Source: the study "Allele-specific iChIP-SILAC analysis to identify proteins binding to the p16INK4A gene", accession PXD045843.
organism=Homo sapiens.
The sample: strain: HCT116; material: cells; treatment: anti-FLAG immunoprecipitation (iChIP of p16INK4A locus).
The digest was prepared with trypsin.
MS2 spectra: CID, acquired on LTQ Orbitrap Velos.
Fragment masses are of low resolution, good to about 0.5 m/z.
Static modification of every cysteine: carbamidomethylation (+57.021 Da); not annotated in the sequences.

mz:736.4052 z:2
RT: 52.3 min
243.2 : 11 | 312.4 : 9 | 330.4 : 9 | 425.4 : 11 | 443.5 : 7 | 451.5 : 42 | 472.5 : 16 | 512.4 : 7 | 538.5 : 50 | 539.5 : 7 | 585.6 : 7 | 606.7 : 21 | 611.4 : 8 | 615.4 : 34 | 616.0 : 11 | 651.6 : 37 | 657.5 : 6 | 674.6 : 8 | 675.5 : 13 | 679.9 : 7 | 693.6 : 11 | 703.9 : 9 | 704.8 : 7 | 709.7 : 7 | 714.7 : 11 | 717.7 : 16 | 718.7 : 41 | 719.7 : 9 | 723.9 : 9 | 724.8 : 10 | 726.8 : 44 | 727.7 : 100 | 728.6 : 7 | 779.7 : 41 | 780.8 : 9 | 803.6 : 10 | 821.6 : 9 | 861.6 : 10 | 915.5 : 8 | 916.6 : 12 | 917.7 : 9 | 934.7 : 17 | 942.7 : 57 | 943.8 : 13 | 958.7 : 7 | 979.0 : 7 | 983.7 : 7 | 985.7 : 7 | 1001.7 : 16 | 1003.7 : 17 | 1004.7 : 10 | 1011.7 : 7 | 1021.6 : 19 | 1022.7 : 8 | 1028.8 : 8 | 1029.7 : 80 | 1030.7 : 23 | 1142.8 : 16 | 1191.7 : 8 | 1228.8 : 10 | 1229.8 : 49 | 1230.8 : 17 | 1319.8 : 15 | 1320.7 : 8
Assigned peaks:
y4	451.5
y5 +S	538.5
y6 +L	651.6
y7 +Q	779.7
y8 +Y	942.7
y9 +S	1029.7
y10 +L	1142.8
y11 +S	1229.8
y11++	615.4
y12++ +E	679.9
b2 +LE	243.2
b3 +S	330.4
b4 +L	443.5
b6 +SY	693.6
b7 +Q	821.6
b8 +L	934.7
b9 +S	1021.6
b11 +GL	1191.7
b12 +Q	1319.8
y9-H2O	1011.7
b3-H2O	312.4
b4-H2O	425.4
b5-H2O	512.4
b6-H2O	675.5
b7-H2O	803.6
b8-H2O	916.6
b9-H2O	1003.7
precursor-H2O++	727.7
y5 isotope	539.5
y7 isotope	780.8
b8-H2O isotope	917.7
y8 isotope	943.8
b9 isotope	1022.7
y9 isotope	1030.7
y11 isotope	1230.8
b12 isotope	1320.7
Peptide call: LESLSYQLSGLQK[+6.0201]
Confidence: 99%
Alternative assignments: n/a
Modifications: a heavy SILAC label on K13; Formula: C59[13C]6H108N16O22; Theoretical neutral mass: 1470.8025 Da; Precursor mass error: -4.5 ppm; Share of listed intensity explained: 70%; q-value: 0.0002; Species: Homo sapiens